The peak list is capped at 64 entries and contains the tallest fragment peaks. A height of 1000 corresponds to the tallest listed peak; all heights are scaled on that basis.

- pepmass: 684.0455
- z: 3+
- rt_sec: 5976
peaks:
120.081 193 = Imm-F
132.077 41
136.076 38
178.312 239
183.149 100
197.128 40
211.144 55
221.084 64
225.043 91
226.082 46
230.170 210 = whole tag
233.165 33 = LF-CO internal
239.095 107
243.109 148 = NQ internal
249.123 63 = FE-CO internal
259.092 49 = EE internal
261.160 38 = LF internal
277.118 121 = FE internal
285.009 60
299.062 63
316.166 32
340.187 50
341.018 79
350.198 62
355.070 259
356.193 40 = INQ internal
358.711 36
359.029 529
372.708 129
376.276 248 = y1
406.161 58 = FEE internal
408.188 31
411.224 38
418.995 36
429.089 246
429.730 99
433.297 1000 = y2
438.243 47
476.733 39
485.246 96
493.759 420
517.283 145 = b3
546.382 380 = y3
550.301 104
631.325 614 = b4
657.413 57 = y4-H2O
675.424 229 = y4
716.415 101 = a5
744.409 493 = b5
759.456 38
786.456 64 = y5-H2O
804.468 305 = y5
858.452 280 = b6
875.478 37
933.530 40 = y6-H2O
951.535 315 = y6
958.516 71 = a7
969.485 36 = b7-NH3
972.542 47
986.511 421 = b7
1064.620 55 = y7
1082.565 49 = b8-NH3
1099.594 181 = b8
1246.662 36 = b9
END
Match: (+229.16)-TADNINQLFEEIGK(+229.16)
Certainty: confident, 99%
PTMs: a TMT 6/10/11-plex tag on the N-terminus and a TMT 6/10/11-plex tag on K14
Chemical formula: C85[13C]8H150N20[15N]2O29
Precursor error: -0.1 ppm
Measured neutral mass: 2049.115 Da

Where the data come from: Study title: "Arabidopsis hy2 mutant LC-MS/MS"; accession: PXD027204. The sample originates from Arabidopsis thaliana. Sample conditions: strain: Col-4; material: seedlings; genotype: wild type; medium: half-strength Murashige and Skoog, 1% sucrose, agar; fraction: 5. Proteolysis: trypsin. The fragmentation method was HCD, and the measurements were made on Orbitrap Fusion Lumos.